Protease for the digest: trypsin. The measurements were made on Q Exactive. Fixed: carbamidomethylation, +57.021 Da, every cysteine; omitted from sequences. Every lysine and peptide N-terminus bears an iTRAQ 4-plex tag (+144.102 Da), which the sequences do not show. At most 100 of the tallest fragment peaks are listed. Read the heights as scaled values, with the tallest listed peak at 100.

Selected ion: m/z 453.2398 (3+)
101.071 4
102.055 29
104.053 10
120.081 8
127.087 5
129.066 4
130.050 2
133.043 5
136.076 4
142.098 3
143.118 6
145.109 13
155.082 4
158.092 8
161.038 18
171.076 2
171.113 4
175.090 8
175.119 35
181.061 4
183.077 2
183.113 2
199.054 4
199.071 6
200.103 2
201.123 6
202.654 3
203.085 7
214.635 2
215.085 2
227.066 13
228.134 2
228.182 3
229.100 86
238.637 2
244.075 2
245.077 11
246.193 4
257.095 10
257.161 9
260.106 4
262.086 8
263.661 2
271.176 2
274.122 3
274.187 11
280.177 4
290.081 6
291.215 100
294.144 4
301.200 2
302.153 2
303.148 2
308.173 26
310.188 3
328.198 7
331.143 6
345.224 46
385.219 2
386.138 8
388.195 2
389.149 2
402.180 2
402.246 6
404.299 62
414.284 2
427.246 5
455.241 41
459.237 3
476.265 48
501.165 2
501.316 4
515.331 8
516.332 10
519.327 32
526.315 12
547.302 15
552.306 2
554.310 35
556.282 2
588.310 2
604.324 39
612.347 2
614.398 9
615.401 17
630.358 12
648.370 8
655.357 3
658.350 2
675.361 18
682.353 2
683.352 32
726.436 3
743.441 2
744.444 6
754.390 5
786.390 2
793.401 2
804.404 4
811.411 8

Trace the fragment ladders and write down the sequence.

The precursor is at m/z 453.2398, its charge is 3+, and its neutral mass is 1356.698 Da.

y ladder (C-terminus first), start = water + proton (19.018):
y1 175.119: +156.101 = R
y2 274.187: +99.068 = V
y3 345.224: +71.037 = A
y4 476.265: +131.041 = M
y5 547.302: +71.037 = A
y6 604.324: +57.022 = G
y7 675.361: +71.037 = A
y8 804.404: +129.043 = E
Between the last y ion and the whole peptide (MH+): 553.30 = a stretch of undetermined residues

Series: b; read from: N-terminus; start: a proton (1.007):
b1 308.173: +307.166 = Y with the terminal +144.10
b2 455.241: +147.068 = F
b3 554.310: +99.069 = V
b4 683.352: +129.042 = E
b5 754.390: +71.038 = A
b6 811.411: +57.021 = G

Record: peptide YFVEAGAMAVR, matched; mass 1356.698 Da, calculated.

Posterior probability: 99%
Peak annotations:
mz,ion
175.119,y_1 +R
274.187,y_2 +V
345.224,y_3 +A
476.265,y_4 +M
238.637,y_4++
547.302,y_5 +A
604.324,y_6 +G
675.361,y_7 +A
804.404,y_8 +E
308.173,b_1 +Y
455.241,b_2 +F
554.310,b_3 +V
683.352,b_4 +E
754.390,b_5 +A
811.411,b_6 +G
158.092,y_1-NH3
257.161,y_2-NH3
328.198,y_3-NH3
459.237,y_4-NH3
786.390,y_8-H2O
793.401,b_6-H2O
280.177,a_1
427.246,a_2
526.315,a_3
655.357,a_4
101.071,internal AG-CO
129.066,internal AG
143.118,internal AV-CO
171.113,internal AV
175.090,internal AM-CO
200.103,internal AGA
203.085,internal AM
260.106,internal GAM
274.122,internal AMA
302.153,internal MAV
331.143,internal AGAM
102.055,immonium E
104.053,immonium M
120.081,immonium F
136.076,immonium Y
145.109,cleaved tag